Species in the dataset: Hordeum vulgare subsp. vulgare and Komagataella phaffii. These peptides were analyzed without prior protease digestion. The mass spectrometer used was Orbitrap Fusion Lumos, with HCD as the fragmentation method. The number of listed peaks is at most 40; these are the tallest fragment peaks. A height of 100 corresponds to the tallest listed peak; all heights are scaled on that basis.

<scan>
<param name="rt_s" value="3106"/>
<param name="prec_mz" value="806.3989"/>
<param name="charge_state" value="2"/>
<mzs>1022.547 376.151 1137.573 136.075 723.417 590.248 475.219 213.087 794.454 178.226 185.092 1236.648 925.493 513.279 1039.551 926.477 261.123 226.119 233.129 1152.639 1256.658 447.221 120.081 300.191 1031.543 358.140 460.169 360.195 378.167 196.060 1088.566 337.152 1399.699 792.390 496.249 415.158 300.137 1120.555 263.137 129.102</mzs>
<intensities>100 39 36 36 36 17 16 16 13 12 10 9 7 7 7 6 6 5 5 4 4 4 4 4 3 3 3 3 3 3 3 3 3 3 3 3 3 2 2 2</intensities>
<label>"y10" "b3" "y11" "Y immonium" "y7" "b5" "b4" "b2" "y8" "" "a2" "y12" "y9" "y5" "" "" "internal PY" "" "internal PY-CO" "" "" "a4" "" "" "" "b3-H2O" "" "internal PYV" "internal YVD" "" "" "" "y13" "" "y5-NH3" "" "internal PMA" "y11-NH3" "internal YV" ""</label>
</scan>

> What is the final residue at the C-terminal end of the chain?
P (proline).

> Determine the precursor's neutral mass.
By the relation M = (m/z − 1.00728) × 2, M is 1610.783 Da.

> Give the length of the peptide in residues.
It contains 15 residues.

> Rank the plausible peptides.
DPYVDPMAPLPRSGP
Match confidence: 99%

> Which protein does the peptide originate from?
Beta-amylase (Bmyl, A0A649UJ23, Hordeum vulgare), residues 446 to 460 (shared; other genes: 2).

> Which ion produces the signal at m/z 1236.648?
m/z 1236.648 is identified as y12, representing the last 12 residues (VDPMAPLPRSGP), charge 1+.

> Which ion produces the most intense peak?
m/z 1022.547 represents y10, namely the last 10 residues (PMAPLPRSGP), charge 1+.

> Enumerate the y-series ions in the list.
y5, y7, y8, y9, y10, y11, y12 and y13.